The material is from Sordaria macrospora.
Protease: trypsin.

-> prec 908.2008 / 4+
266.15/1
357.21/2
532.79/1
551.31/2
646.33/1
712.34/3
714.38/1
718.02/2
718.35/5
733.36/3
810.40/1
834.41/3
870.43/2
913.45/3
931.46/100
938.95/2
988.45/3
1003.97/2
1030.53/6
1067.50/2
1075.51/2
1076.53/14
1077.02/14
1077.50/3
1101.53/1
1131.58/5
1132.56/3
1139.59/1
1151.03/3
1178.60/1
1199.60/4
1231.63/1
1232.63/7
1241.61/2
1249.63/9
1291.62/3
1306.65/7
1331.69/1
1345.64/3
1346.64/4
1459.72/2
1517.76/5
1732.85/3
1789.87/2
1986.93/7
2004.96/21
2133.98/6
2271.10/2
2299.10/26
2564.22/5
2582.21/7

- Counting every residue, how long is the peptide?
  34 residues long.

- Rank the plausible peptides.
  HTRPGLLSMANAGPNTNGSQFFVTTVPTSWLDGR (very high)

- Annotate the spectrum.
  y8 931.46, b22 2299.10, b20 2004.96, b21^2 1076.53, b12 1249.63, b20-H2O 1986.93, b25-H2O 2582.21, y11 1232.63, b13 1306.65, b21-H2O 2133.98, y9 1030.53, y10 1131.58, b15 1517.76, b23^2 1199.60, y8-H2O 913.45, y6 733.36, b25-H2O^2 1291.62, y7 834.41, b17 1732.85, a22 2271.10, b24-NH3^2 1241.61, b18 1789.87, b21-H2O^2 1067.50, b19^2 938.95, b21^3 718.02, y5 646.33, y12 1331.69, b11 1178.60, b12-H2O 1231.63, b10^2 532.79

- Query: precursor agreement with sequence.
  The calculated m/z equals 908.2034; accordingly, the error equals -2.9 ppm.